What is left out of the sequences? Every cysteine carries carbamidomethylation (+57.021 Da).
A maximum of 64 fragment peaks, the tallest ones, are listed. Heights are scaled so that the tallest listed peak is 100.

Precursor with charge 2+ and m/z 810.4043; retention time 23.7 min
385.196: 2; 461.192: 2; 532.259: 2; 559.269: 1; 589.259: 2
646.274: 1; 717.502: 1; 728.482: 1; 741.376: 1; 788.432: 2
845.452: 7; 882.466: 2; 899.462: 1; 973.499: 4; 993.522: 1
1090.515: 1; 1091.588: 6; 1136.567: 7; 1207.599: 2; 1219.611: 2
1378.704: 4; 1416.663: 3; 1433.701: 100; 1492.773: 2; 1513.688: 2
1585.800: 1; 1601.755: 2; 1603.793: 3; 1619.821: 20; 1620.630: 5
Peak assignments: 788.432 [y7]; 845.452 [y8]; 973.499 [y9]; 1136.567 [y10]; 1207.599 [y11]; 1433.701 [y13]; 1416.663 [y13-17]; 589.259 [internal PEAYQ]; 646.274 [internal PEAYQG]
ID: SVPEAYQGCTPIAVK
Certainty: 90%
Could also be: none
Modifications: only the fixed ones
Precursor mass error: -5.2 ppm
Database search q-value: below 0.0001
Protein match: guanosine-diphosphatase (PDIGIT_LOCUS14403, A0A9W4XUK6)
Protein positions: 208-222
Protein's organism: Periconia digitata
Measured neutral mass: 1618.794 Da

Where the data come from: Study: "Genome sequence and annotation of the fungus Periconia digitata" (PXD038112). organism=Periconia digitata. Recorded for this sample: strain: Y3 (CNCM I-4278); material: mycelium. Peptides were produced with trypsin as the protease. Which instrument? timsTOF Pro.